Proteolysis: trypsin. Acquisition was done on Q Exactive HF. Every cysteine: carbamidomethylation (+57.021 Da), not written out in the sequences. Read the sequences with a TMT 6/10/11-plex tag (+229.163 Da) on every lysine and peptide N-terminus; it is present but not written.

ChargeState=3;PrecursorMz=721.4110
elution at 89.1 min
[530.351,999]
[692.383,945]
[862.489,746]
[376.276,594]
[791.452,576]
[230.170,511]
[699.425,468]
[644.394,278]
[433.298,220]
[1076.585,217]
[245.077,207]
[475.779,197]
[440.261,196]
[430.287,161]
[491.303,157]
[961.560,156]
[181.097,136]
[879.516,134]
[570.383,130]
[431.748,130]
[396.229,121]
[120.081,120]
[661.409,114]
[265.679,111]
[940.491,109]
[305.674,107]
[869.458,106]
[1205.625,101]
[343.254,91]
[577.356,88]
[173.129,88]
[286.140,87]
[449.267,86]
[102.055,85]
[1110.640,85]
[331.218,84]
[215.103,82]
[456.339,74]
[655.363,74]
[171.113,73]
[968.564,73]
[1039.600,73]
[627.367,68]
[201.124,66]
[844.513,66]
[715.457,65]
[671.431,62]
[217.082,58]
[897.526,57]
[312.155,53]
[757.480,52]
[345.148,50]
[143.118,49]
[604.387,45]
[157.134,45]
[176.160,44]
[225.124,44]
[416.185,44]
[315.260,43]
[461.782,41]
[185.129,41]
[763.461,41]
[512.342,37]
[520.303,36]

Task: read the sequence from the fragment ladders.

Since the precursor at m/z 721.4110 has charge 3+, its neutral mass is 2161.211 Da.

y ladder, starting at 19.018 for water plus a proton, read from the C-terminus:
y1 376.276: +357.258 = K(+229.16)
y2 433.298: +57.022 = G
y3 530.351: +97.053 = P
y4 644.394: +114.043 = N
y5 757.480: +113.086 = L/I
y6 844.513: +87.033 = S
Difference between MH+ and the last y ion: 1317.71 = a gap (residues unknown)

From a start of one proton (1.007), the b ions read from the N-terminal end:
b1 331.218: +330.211 = T with the terminal +229.16
b2 430.287: +99.069 = V
b3 577.356: +147.069 = F
b4 692.383: +115.027 = D
b5 791.452: +99.069 = V
b6 862.489: +71.037 = A
b7 961.560: +99.071 = V
b8 1076.585: +115.025 = D
b9 1205.625: +129.040 = E

The complement of y 844.513 lies 113.09 from b 1205.625: L/I

Peptide matched to the spectrum: TVFDVAVDELSLNPGK, computed mass 2161.204 Da. The mass differences alone cannot distinguish L from I.

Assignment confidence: high
Assignments: 376.276: y1, 433.298: y2, 530.351: y3, 265.679: y3++, 644.394: y4, 757.480: y5, 844.513: y6, 331.218: b1, 430.287: b2, 577.356: b3, 692.383: b4, 791.452: b5, 862.489: b6, 961.560: b7, 1076.585: b8, 1205.625: b9, 512.342: y3-H2O, 627.367: y4-NH3, 763.461: a5, 143.118: internal VA-CO, 171.113: internal VA, 173.129: internal LS-CO, 201.124: internal LS, 215.103: internal DV, 217.082: internal DE-CO, 245.077: internal DE, 286.140: internal DVA, 102.055: imm E, 120.081: imm F, 230.170: whole tag